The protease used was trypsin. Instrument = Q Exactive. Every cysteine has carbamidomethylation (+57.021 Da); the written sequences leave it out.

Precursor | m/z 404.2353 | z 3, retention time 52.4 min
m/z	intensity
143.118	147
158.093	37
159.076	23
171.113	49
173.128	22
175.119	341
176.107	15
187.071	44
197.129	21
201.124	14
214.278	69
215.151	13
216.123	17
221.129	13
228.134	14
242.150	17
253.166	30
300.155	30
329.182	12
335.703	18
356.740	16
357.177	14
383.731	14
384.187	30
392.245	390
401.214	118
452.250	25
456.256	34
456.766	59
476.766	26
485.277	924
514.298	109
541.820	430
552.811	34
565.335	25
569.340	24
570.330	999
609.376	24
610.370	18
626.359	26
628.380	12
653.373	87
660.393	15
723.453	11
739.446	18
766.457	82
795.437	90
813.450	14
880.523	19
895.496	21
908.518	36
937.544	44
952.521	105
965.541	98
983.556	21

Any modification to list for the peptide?
No, none.

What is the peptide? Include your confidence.
AGLGEIRLPER
Match confidence: 99%

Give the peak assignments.
143.12,int(GL-28)
158.09,y1-17
159.08,int(GE-28)
171.11,int(GL)
175.12,y1
187.07,int(GE)
228.13,int(GLG)
242.15,b3
300.16,int(LGE)
335.70,y5(2+)
357.18,int(GLGE)
383.73,y6-17(2+)
384.19,y3-17
392.25,y6(2+)
401.21,y3
456.26,int(GEIR)
456.77,y7(2+)
476.77,y8-17(2+)
485.28,y8(2+)
514.30,y4
541.82,y9(2+)
570.33,y10(2+)
653.37,y5-17
766.46,y6-17
895.50,y7-17
952.52,y8-17

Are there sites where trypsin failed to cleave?
The number of missed sites is 1: after R7.

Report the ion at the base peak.
m/z 570.330 represents y10(2+), namely the last 10 residues (GLGEIRLPER), charge 2+.

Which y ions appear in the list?
y1, y3, y4, y5, y6, y7, y8, y9 and y10.